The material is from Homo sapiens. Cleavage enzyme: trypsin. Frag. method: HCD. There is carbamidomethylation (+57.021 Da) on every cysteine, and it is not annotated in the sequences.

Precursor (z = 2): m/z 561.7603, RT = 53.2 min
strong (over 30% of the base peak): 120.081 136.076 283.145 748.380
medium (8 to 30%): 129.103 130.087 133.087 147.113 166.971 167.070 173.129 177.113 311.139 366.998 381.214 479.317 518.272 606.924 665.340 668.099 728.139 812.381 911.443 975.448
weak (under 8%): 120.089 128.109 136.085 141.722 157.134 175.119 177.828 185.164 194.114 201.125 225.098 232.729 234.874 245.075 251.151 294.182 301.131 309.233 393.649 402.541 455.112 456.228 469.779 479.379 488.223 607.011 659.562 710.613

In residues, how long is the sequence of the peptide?
8 residues in total.

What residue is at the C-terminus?
Lysine (K)

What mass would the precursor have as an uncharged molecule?
Using (m/z − 1.00728) × 2, the mass is 1121.506 Da.

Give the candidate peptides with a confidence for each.
FYM(+15.99)FHSFK (99%)

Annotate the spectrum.
147.113: y1, 294.182: y2, 381.214: y3, 518.272: y4, 665.340: y5, 812.381: y6, 975.448: y7, 488.223: y7^2, 311.139: b2, 129.103: y1-H2O, 130.087: y1-NH3, 748.380: y6-CH4SO, 911.443: y7-CH4SO, 456.228: y7-CH4SO^2, 283.145: a2, 225.098: internal HS, 120.081: F immonium, 136.076: Y immonium

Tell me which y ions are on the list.
y1, y2, y3, y4, y5, y6 and y7.

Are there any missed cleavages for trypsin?
None present.

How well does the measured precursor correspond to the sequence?
Calculated m/z 561.7575 implies an error of +5.0 ppm.

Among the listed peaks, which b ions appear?
b2.